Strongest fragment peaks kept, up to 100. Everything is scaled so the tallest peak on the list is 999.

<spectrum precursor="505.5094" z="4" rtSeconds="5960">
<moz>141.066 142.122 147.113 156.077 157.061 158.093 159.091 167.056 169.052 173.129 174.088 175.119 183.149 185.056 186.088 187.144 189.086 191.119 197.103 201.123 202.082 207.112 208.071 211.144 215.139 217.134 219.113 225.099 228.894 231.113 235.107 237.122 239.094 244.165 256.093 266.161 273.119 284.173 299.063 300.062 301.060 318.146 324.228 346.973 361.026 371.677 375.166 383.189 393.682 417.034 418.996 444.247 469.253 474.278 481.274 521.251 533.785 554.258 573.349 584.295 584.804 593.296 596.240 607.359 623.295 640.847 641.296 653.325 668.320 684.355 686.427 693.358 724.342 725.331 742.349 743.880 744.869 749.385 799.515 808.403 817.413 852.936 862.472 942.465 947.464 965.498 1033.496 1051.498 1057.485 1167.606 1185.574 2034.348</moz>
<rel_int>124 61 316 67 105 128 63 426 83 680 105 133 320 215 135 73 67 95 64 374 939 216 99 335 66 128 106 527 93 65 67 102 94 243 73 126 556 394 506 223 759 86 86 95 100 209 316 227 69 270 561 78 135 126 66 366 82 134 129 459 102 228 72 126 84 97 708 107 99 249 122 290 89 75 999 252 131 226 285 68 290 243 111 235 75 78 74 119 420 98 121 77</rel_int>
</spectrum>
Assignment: ISNAFTSLKDSITGDNAHK (confident)
Modifications: none; Monoisotopic mass: 2018.0069 Da; Mass error: +0.8 ppm; Matched intensity: 40%; Cleavages seen: 13 of 18; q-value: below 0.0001; Organism: Caenorhabditis elegans; Neutral mass: 2018.008 Da; Residues the ladder does not order: I1-S2, S7-L8, S11-I12, G14-D15, N16-A17
Matched peaks:
147.113: y1 +K
284.173: y2 +H
469.253: y4 +NA
641.296: y6 +GD
742.349: y7 +T
371.677: y7++
942.465: y9 +SI
1057.485: y10 +D
1185.574: y11 +K
593.296: y11++
693.358: y13++ +SL
743.880: y14++ +T
817.413: y15++ +F
852.936: y16++ +A
201.123: b2 +IS
266.161: y2-H2O
623.295: y6-H2O
724.342: y7-H2O
725.331: y7-NH3
584.295: y11-H2O++
684.355: y13-H2O++
808.403: y15-H2O++
173.129: a2
273.119: SNA internal
444.247: SLKD internal
Probably mixed in: SHLTDVLDKDFPK, charge 3, m/z 505.60; its peaks: b2 225.099, y2 244.165, b5 554.258, b6 653.325, y6 749.385, y7 862.472

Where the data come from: Biological source: Caenorhabditis elegans. Sample details: material: whole animals, neuronal proteins labelled by TurboID; genotype: pan-neuronal pkc-1(A160E) gain of function; pan-neuronal TurboID; time: young adult; extract: streptavidin-enriched proteins, total peptides. The enzyme used for digestion was trypsin. Instrument: Q Exactive HF, HCD.